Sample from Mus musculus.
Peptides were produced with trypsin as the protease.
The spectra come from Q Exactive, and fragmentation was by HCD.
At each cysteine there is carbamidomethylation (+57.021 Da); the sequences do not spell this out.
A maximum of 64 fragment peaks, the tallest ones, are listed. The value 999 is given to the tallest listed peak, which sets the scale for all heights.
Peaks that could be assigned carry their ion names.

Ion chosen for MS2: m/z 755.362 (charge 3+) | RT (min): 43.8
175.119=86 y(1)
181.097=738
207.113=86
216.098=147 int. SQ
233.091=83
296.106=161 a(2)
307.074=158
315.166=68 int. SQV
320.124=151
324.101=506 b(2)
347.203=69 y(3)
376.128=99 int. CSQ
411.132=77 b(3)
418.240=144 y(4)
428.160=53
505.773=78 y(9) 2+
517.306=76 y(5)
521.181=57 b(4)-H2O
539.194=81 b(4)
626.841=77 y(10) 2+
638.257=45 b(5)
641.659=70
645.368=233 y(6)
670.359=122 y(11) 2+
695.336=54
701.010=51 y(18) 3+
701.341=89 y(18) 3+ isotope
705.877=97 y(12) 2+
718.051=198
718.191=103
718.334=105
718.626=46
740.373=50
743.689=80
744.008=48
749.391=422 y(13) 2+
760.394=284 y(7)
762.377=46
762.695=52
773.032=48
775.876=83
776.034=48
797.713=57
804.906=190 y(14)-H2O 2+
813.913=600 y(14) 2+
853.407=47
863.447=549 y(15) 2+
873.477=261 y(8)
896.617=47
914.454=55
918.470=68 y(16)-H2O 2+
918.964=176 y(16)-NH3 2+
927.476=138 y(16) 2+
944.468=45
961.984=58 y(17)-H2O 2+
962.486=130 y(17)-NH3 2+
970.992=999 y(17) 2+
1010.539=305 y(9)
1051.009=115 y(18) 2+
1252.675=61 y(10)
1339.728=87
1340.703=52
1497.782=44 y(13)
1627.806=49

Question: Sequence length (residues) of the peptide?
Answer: It contains 19 residues.

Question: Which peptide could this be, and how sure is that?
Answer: YCSQVESASK(+114.04)HLDQVATAR, 0.99